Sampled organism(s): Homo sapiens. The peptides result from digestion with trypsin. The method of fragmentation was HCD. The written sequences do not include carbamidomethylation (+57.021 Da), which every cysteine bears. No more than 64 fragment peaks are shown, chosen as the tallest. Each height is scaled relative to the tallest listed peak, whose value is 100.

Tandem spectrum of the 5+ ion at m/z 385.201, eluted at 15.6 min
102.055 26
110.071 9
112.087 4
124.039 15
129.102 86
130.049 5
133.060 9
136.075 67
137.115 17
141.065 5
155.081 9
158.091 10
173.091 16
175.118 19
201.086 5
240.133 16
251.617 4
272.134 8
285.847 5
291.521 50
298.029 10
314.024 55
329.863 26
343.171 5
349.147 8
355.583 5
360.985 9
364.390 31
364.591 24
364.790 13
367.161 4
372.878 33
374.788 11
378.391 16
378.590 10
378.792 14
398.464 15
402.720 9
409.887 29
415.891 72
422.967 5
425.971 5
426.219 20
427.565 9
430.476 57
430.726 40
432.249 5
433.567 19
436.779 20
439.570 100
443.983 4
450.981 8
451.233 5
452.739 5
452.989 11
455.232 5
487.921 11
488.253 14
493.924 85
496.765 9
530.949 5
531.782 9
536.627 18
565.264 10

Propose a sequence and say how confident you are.
NAEKYAEEDRRKKER [98%]

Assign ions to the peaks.
175.118 [y1], 436.779 [y6^2], 291.521 [y6^3], 329.863 [y7^3], 372.878 [y8^3], 415.891 [y9^3], 439.570 [y10^3], 493.924 [y11^3], 536.627 [y12^3], 158.091 [a2], 102.055 [immonium E], 112.087 [immonium R-NH3], 136.075 [immonium Y]

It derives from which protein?
Stress-70 protein, mitochondrial (HSPA9, P38646), residues 564 to 578.

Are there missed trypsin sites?
Cleavage was missed after K4, R10, R11, K12 and K13, for a total of 5.

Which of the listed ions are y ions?
y1, y6, y7, y8, y9, y10, y11 and y12.

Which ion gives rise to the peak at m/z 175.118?
What appears at m/z 175.118 is y1, namely the last residue (R), charge 1+.